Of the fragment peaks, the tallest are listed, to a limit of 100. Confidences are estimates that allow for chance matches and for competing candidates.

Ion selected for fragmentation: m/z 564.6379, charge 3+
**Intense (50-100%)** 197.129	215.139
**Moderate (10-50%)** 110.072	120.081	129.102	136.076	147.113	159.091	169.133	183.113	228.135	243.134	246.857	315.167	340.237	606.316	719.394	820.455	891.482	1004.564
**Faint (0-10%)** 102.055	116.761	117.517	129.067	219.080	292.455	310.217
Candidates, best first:
* EILNSMLATLSESRK, confident, 99%
Mods: none
Calculated monoisotopic mass: 1690.8924 Da
Precursor mass error: -0.3 ppm
Explained intensity: 52%
Protein: Polyribonucleotide nucleotidyltransferase (pnp, P50849)
Position in protein: 533-547
Neutral mass: 1690.892 Da
Stretches of unproven order: E1-I2, L3-M6, S11-R14
Fragment ions: 102.055 a1, 129.102 y1-H2O, 147.113 y1, 215.139 a2, 219.080 internal SM, 243.134 b2, 606.316 y5, 719.394 y6, 820.455 y7, 891.482 y8, 1004.564 y9

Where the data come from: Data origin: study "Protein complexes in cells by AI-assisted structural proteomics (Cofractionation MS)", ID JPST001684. The sample was obtained from Bacillus subtilis subsp. subtilis str. 168. The digest was prepared with trypsin. MS used: Q Exactive.